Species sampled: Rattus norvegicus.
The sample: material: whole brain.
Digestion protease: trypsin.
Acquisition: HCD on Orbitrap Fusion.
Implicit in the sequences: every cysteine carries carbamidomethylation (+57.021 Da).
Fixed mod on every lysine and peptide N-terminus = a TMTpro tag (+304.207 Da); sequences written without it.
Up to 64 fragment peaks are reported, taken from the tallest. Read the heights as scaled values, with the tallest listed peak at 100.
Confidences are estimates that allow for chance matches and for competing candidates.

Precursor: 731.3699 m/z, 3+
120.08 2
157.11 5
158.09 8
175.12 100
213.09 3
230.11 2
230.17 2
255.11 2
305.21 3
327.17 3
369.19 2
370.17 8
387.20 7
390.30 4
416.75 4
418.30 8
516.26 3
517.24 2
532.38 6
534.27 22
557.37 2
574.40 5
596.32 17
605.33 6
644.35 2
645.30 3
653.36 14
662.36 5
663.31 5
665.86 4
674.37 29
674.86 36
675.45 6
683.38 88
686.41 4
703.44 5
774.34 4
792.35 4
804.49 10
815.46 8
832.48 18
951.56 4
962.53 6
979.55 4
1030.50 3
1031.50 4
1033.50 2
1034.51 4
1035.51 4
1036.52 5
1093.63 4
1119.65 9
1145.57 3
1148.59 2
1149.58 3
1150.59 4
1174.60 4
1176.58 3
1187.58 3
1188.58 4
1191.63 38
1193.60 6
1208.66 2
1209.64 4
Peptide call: TLREFEEAFYQQNGR - fairly high
Molecular formula: C91[13C]7H147N25[15N]2O30 | Intensity explained: 34% | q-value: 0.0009 | Observed mass: 2191.088 Da | Order not fixed by the main ion series: T1-R3, A8-G14
Fragment annotation:
* 120.08 = immonium F
* 157.11 = y1-H2O+
* 158.09 = y1-NH3+
* 175.12 = y1+
* 305.21 = cleaved tag
* 596.32 = b7-H2O++
* 605.33 = b7++
* 675.45 = b3+
* 804.49 = b4+
* 951.56 = b5+
* 1191.63 = b7-H2O+
* 1209.64 = b7+